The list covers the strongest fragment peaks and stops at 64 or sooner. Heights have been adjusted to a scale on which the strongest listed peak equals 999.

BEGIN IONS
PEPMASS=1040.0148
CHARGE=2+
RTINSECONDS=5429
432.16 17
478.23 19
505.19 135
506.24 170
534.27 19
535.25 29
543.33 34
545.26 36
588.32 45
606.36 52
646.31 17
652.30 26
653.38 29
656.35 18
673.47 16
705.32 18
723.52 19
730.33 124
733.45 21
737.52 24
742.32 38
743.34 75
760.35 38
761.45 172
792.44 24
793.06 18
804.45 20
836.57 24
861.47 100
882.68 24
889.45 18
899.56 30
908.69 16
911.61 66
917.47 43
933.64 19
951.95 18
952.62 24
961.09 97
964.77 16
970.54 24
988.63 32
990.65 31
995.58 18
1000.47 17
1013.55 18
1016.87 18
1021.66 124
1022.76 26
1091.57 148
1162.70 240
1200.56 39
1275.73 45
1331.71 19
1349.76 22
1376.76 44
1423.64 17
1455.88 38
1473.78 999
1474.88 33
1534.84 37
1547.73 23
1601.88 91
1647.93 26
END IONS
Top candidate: SAVGYQPTLATEMGQLQER (prob. 0.99)
Chemical formula: C88H143N25O31S
Calculated mass: 2078.0103 Da
Explained intensity: 66%
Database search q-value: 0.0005
Taxon: Bacillus subtilis
Precursor neutral mass: 2078.015 Da
Residues the ladder does not order: S1-A2, G4-Y5, Q17-R19
Marked peaks: {"545.26": "y4", "588.32": "b6-H2O", "606.36": "b6", "673.47": "y5", "730.33": "y6", "737.52": "y13^2+", "792.44": "y14-H2O^2+", "804.45": "b8", "861.47": "y7", "899.56": "b9-H2O", "911.61": "y16^2+", "917.47": "b9", "961.09": "y17^2+", "970.54": "b10-H2O", "988.63": "b10", "990.65": "y8", "1091.57": "y9", "1162.70": "y10", "1200.56": "b12-H2O", "1275.73": "y11", "1331.71": "b13-H2O", "1349.76": "b13", "1376.76": "y12", "1455.88": "y13-H2O", "1473.78": "y13", "1474.88": "y13 iso1", "1534.84": "b15", "1601.88": "y14", "1647.93": "b16"}

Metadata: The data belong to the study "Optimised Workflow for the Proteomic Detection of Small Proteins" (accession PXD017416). Derived from Bacillus subtilis subsp. subtilis str. 168. The sample: strain: 168 trp+; material: cells; extract: trypsin digest; method: LTQ Orbitrap Elite, CID. Digestion was done with trypsin. Tandem mass spectra were obtained by CID. Fragment tolerance: 0.5 m/z.